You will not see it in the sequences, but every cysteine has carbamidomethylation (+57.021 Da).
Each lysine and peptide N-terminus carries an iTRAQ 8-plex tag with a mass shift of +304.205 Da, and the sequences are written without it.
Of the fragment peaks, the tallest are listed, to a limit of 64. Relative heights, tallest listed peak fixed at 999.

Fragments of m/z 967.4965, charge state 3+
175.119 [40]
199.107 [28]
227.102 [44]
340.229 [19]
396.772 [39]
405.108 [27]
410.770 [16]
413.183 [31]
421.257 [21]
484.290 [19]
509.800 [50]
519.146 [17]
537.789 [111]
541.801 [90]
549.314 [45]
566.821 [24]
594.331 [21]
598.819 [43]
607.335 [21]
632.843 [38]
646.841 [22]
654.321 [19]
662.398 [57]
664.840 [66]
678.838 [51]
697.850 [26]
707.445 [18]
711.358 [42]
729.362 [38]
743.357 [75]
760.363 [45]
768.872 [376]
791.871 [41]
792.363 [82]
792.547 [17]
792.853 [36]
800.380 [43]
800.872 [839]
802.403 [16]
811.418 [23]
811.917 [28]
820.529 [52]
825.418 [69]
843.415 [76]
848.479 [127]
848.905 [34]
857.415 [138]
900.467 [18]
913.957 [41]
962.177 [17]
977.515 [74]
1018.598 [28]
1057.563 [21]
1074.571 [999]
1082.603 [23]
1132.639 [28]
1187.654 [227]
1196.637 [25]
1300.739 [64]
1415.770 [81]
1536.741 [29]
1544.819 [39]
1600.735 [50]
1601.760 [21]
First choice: RVFIM(ox)DNCEDILPEWLQFVR
Reliability: secure, 99%
Also possible: none
Elemental formula: C124[13C]7H202N33[15N]O36S2
Calculated mass: 2899.4668 Da
Matched intensity: 76%
Bond coverage: 16 of 19
Source protein: Heat shock protein 90 (Q5DK78)
Position in protein: 321-340
Neutral mass: 2899.468 Da
Order not shown by the fragments: R1-F3, F18-V19
Ion assignments:
mz,ion
175.119,y1
199.107,int(PE-CO)
227.102,int(PE)
405.108,int(CED)
410.770,b4 2+
413.183,int(PEW)
421.257,y3
484.290,b5 2+
519.146,int(DNCE)
537.789,y8 2+
541.801,b6 2+
549.314,y4
594.331,y9 2+
598.819,b7 2+
654.321,int(PEWLQ)
662.398,y5
678.838,b8 2+
707.445,b3
743.357,b9 2+
791.871,b10-H2O 2+
792.363,b10-NH3 2+
800.872,b10 2+
820.529,b4
848.479,y6
848.905,b11-NH3 2+
857.415,b11 2+
913.957,b12 2+
977.515,y7
1018.598,b6-CH4SO
1074.571,y8
1082.603,b6
1132.639,b7-CH4SO
1187.654,y9
1196.637,b7
1300.739,y10
1415.770,y11
1536.741,b10-CH4SO
1544.819,y12
1600.735,b10

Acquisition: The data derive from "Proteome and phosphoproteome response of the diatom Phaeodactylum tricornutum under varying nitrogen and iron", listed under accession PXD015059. Sample origin: Phaeodactylum tricornutum. Recorded for this sample: material: cells. Protease for the digest: trypsin. Acquisition was done on LTQ Orbitrap Velos.